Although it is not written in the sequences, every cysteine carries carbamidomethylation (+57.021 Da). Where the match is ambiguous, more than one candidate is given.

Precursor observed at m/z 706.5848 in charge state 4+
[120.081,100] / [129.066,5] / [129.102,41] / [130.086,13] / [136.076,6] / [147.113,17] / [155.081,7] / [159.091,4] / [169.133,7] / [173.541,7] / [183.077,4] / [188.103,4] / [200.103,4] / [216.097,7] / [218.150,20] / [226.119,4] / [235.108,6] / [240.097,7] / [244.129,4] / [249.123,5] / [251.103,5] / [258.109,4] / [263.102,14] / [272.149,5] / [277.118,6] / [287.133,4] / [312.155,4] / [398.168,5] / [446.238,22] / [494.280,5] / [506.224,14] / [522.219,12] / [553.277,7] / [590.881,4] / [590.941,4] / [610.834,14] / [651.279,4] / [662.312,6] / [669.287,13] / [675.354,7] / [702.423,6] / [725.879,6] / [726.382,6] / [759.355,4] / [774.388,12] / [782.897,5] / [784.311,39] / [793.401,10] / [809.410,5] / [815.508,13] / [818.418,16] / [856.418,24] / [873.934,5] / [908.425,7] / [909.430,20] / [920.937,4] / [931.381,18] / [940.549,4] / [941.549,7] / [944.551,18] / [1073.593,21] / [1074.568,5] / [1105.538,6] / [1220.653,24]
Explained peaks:
120.081: F immonium
129.102: y1-18
784.311: b6
1220.653: y10
1073.593: y9
218.150: y2
931.381: b7
944.551: y8
147.113: y1
818.418: y14^2
610.834: y10^2
506.224: b4
263.102: b2
815.508: y7
130.086: y1-17
669.287: b5
774.388: y13-17^2
522.219: internal DKDY
216.097: internal NT
240.097: internal EQ-18
675.354: y11^2
277.118: internal FE
235.108: a2
136.076: Y immonium
726.382: y12^2 isotope
725.879: y12^2
702.423: y6
782.897: y13^2
809.410: y14-18^2
249.123: internal FE-28
873.934: y15-17^2
244.129: internal DK
651.279: b5-18
188.103: internal NT-28
200.103: internal QA
287.133: internal ANT
258.109: internal EQ
Best candidate: FDKDYDFEQANTEFEELRSQLAK
Conf.: 99%
Not ruled out: none close
Modified residues: none | Elemental formula: C125H183N31O44 | Monoisotopic mass: 2822.3035 Da | Mass error: +2.3 ppm | Explained intensity: 73% | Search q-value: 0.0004 | Order not shown by the fragments: F1-D2, K3-D4, E8-Q9, R18-L21

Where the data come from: Protease used: trypsin. Instrument of acquisition: Orbitrap Fusion.